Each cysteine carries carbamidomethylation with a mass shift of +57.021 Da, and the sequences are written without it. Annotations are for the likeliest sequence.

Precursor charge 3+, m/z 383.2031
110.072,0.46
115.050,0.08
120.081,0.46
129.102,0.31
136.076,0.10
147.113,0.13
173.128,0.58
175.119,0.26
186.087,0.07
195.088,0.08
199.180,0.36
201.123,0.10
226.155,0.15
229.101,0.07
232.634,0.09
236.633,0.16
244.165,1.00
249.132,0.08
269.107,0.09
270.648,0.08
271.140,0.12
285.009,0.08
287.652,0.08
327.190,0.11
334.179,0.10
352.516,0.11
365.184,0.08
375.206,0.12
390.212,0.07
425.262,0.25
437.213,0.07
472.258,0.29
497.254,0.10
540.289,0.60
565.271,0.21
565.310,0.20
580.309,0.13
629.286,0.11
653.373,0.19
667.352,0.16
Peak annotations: y(1) = 147.113, y(2) = 244.165, y(3) = 375.206, y(4) = 472.258, y(4)(2+) = 236.633, y(8)(3+) = 334.179, b(2) = 390.212, y(1)-H2O = 129.102, y(2)-H2O = 226.155, immonium F = 120.081
Likeliest peptide: FK[GG]GQTPMPK (0.99)
Calculated monoisotopic mass: 1146.5856 Da; Matched intensity: 35%; Bond coverage: 6 of 8; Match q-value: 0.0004; Observed mass: 1146.587 Da; Residues whose order the peaks leave open: G3-T5

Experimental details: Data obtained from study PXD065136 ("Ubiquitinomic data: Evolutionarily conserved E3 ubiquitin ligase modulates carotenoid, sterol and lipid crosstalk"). Species: Phaffia rhodozyma. Sample conditions: strain: CBS 6938; material: cells; time: 12 h culture; extract: K-ε-GG ubiquitin remnant peptide enrichment. Cleavage enzyme: trypsin. The spectra come from Q Exactive HF-X, and fragmentation was by HCD.